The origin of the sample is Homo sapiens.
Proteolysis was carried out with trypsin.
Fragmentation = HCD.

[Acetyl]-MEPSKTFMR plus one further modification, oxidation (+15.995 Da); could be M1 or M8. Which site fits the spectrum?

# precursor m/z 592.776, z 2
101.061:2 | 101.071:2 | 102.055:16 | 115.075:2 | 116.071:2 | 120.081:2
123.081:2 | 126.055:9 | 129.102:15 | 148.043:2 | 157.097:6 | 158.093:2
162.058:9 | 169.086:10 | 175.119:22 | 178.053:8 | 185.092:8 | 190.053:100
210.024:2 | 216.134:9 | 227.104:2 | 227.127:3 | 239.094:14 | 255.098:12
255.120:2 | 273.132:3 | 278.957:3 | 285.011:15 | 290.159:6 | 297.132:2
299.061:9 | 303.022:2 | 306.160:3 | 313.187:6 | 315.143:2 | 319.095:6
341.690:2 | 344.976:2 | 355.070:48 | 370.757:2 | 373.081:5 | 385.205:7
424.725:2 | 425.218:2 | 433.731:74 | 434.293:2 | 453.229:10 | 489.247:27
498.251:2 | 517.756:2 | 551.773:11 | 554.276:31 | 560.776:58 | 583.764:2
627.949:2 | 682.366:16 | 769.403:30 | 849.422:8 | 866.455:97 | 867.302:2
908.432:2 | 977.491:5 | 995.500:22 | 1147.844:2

site: M1 | peptide: [Acetyl]-M[Oxidation]EPSKTFMR. Fits M1, not M8: b1 at 190.053, y7^2+ at 433.731 and y7 at 866.455.

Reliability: confident, 99%
Peaks accounted for: b1 = 190.053; y7 = 866.455; y7^2+ = 433.731; parent-64^2+ = 560.776; y4 = 554.276; y6 = 769.403; y8-18^2+ = 489.247; y8 = 995.500; y1 = 175.119; Imm-E = 102.055; y5 = 682.366; b2-64 = 255.098; y3 = 453.229; a1 = 162.058; int(SK) = 216.134; int(PS) = 185.092; y7-17 = 849.422; y6^2+ = 385.205; b2 = 319.095; int(PSK) = 313.187; int(PS-28) = 157.097; y8-18 = 977.491; y2 = 306.160; y7-18^2+ = 424.725; y1-17 = 158.093; y7-17^2+ = 425.218; y5^2+ = 341.690; int(EP) = 227.104; y8^2+ = 498.251; Imm-F = 120.081